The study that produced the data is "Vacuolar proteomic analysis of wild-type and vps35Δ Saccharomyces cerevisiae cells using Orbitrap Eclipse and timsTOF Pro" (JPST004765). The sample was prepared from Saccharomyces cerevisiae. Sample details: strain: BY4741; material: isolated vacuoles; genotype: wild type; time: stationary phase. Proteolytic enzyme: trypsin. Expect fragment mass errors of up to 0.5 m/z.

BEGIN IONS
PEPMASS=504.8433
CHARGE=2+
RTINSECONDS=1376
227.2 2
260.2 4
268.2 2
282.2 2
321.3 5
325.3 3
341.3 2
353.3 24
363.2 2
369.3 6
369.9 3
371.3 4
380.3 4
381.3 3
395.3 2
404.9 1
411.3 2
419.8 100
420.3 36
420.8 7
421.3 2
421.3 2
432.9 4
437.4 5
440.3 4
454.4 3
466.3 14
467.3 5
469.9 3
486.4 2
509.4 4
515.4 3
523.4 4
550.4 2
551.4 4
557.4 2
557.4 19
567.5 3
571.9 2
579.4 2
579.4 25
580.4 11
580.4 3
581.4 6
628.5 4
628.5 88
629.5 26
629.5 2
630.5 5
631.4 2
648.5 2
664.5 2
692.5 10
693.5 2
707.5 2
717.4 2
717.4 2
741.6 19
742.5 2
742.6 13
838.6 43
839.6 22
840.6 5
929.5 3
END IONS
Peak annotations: y2 = 260.2; y4 = 486.4; y5 = 557.4; y6 = 628.5; y7 = 741.6; y7^2+ = 371.3; y8 = 838.6; y8^2+ = 419.8; b3 = 268.2; b4 = 381.3; b6 = 523.4; b4-H2O = 363.2; a4 = 353.3; y6 iso1 = 629.5; y7 iso1 = 742.5; y8 iso1 = 839.6
Shortlist: {"AVPLAAILIK": "90%", "AVPIAAILIK": "10%"}
Elemental formula: C49H89N11O11
Calculated monoisotopic mass: 1007.6743 Da
Order not shown by the fragments: A1-V2, I9-K10